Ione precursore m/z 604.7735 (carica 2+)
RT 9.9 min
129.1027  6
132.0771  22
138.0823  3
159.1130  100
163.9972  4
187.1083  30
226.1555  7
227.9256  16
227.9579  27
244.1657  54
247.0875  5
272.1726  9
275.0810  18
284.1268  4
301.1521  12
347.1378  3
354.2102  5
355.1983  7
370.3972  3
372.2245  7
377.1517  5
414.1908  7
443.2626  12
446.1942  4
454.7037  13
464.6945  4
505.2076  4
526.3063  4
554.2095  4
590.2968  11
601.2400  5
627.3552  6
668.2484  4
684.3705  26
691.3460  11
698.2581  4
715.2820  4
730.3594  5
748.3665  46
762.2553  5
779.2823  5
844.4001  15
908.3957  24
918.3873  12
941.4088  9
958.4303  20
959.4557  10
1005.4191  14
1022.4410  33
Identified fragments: 129.1027 y1-H2O, 159.1130 a2, 187.1083 b2, 226.1555 y2-H2O, 244.1657 y2, 247.0875 int NC[Carbamidomethyl]-CO, 275.0810 int NC[Carbamidomethyl], 284.1268 b3-NH3, 301.1521 b3, 347.1378 int M[Oxidation]AQ, 355.1983 y3-NH3, 372.2245 y3, 377.1517 int GTM[Oxidation]A, 443.2626 y4, 446.1942 y8-NH3(2+), 454.7037 y8(2+), 590.2968 y5, 601.2400 b6-H2O, 684.3705 y7-CH4SO, 691.3460 y6, 730.3594 y7-H2O, 748.3665 y7, 844.4001 y8-CH4SO, 908.3957 y8, 1005.4191 y9-NH3, 1022.4410 y9
Peptide call: SVNC[Carbamidomethyl]GTM[Oxidation]AQPK
ID confidence: high
Elemental formula: C47H81N15O18S2; Theoretical neutral mass: 1207.5325 Da; Error: -0.1 ppm; Intensity explained: 71%; Bonds covered: 8 of 10; Protein: Septin-7 (Septin7, O55131); Location: 14-24; Order not shown by the fragments: S1-V2, P10-K11

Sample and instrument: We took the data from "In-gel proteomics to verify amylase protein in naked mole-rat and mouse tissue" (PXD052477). Organisms in this study: Mus musculus and Heterocephalus glaber. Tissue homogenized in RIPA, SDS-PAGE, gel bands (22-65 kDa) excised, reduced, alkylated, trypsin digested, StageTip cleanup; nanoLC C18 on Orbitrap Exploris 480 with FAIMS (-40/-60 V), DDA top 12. Sample conditions: extract: in-gel tryptic digest. Proteolytic enzyme: trypsin. The measurements used Orbitrap Exploris 480 as the mass spectrometer and HCD for fragmentation.